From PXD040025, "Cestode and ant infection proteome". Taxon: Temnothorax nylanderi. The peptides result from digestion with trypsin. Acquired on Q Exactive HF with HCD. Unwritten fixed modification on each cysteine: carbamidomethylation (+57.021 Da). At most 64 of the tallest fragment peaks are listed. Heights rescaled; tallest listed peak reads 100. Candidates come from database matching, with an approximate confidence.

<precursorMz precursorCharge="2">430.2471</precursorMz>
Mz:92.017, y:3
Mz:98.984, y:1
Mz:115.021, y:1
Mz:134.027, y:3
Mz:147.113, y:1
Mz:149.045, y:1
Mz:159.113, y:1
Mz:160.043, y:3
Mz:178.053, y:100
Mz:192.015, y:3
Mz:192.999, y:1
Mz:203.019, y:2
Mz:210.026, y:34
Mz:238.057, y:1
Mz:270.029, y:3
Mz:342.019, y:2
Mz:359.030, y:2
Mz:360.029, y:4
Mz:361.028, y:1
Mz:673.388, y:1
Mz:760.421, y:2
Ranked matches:
1. VSALQDVK, 0.90
Mods: none
Share of listed intensity explained: 3%
Bonds covered: 3 of 7
Order taken from the database: A3-V7
Peak identities:
147.113	y(1)
159.113	a(2)
673.388	y(6)
760.421	y(7)